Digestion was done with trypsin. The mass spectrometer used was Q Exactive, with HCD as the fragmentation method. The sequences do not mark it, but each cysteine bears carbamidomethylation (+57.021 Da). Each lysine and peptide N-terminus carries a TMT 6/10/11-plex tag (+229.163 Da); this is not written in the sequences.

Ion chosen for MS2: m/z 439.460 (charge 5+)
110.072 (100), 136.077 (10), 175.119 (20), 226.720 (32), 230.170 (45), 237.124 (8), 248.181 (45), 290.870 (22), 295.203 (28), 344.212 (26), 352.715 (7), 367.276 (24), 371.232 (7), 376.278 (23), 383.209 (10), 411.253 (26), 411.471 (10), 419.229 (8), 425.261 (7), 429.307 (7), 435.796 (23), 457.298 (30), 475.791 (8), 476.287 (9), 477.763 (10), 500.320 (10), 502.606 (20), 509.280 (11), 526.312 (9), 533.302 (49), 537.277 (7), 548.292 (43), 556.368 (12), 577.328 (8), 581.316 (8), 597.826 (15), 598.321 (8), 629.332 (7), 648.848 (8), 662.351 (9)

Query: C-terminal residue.
Lysine (K)

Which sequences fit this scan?
1. YKAEDEEHKK	0.90

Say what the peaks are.
y1 (376.278), y2²⁺ (367.276), y3²⁺ (435.796), y3³⁺ (290.870), y4²⁺ (500.320), b4²⁺ (475.791), b5²⁺ (533.302), b6²⁺ (597.826), b7²⁺ (662.351), internal KA (429.307), imm(H) (110.072), imm(Y) (136.077), intact tag (230.170), b4²⁺+i (476.287), b6²⁺+i (598.321)

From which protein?
Heat shock 70 kDa protein 4 (HSP70-4, Q9LHA8), residues 531 to 540; number of other genes with the same peptide: 1.

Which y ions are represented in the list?
y1, y2, y3 and y4.